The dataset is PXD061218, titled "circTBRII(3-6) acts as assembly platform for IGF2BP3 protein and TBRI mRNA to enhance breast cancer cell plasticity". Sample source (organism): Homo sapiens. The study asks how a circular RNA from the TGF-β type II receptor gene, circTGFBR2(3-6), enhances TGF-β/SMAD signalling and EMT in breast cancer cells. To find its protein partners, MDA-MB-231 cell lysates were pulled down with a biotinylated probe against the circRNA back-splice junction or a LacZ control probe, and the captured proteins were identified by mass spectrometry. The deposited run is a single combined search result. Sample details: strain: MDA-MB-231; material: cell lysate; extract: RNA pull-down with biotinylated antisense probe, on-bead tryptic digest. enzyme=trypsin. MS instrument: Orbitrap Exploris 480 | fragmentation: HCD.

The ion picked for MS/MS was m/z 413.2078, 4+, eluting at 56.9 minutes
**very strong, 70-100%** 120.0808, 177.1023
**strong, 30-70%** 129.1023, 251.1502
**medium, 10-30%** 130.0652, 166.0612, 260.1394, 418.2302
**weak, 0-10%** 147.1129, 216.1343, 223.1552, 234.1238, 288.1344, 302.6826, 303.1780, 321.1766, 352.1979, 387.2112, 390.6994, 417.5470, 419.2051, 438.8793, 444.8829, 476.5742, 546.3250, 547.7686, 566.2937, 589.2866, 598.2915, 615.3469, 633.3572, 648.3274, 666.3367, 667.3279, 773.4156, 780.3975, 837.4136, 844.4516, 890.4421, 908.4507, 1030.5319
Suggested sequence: GFLHTWAGM(+15.99)SKPSSK - confident
Mods: oxidation on M9 | Calculated monoisotopic mass: 1648.8032 Da | Precursor mass error: -0.6 ppm | Intensity explained: 83% | Bond coverage: 11 of 14 | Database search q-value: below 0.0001 | Protein: WD repeat-containing protein 76 (WDR76, Q9H967) | Protein's organism: Homo sapiens | Precursor neutral mass: 1648.802 Da | Residues whose order the peaks leave open: G1-L3
Assignments: 120.0808 imm F | 129.1023 y1-H2O | 147.1129 y1 | 177.1023 a2 | 216.1343 y2-H2O | 223.1552 internal LH-CO | 251.1502 internal LH | 260.1394 internal TW-CO | 288.1344 internal TW | 321.1766 y3 | 352.1979 internal LHT | 390.6994 y7²⁺ | 418.2302 y4 | 444.8829 y12³⁺ | 546.3250 y5 | 547.7686 y10²⁺ | 566.2937 y11-CH4SO²⁺ | 589.2866 y11-H2O²⁺ | 598.2915 y11²⁺ | 615.3469 y6-H2O | 633.3572 y6 | 773.4156 y8-CH4SO | 780.3975 y7 | 837.4136 y8 | 844.4516 y9-CH4SO | 890.4421 y9-H2O | 908.4507 y9 | 1030.5319 y10-CH4SO